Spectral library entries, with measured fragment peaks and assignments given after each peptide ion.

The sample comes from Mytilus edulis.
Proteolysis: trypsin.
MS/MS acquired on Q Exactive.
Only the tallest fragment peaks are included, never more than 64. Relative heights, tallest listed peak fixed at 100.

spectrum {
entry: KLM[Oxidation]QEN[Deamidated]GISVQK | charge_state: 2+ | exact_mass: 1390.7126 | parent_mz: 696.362
mass,INTENSITY,annotation
101.071,24,Q immonium
101.107,4,a1
102.055,6,E immonium
110.071,20,
129.066,10,
129.102,100,y1-H2O
130.086,20,y1-NH3
136.075,7,
143.080,5,
147.112,43,y1
175.118,6,
187.108,5,
212.102,4,
224.176,5,b2-H2O
228.136,5,
239.149,15,
240.133,16,
242.186,9,b2
253.432,4,
257.159,24,y2-H2O
258.144,39,y2-NH3
275.171,29,y2
355.160,5,
402.243,5,
437.211,8,
454.276,14,
461.271,29,y4
550.295,9,
574.361,5,y5
583.321,4,
596.819,5,
598.310,30,
614.352,4,y6-NH3
618.322,7,
631.372,23,y6
632.388,4,
634.528,5,
646.318,9,b5
655.852,16,
664.364,50,prec-CH4SO^2
687.846,9,prec-NH3^2
746.398,33,y7
747.363,19,
761.351,7,b6
818.370,14,b7
846.418,6,
872.375,6,
931.450,7,b8
933.454,7,
985.465,5,
986.469,5,y9-NH3
1000.467,18,b9-H2O
1001.483,7,
1012.457,6,
1018.485,19,b9
1048.514,7,
1051.480,5,
1053.539,9,
1086.534,21,y10-CH4SO
1117.542,18,b10
1150.513,6,
1181.611,6,b11-CH4SO
1199.594,7,
1200.618,7,
}
Confidence in the match: very strong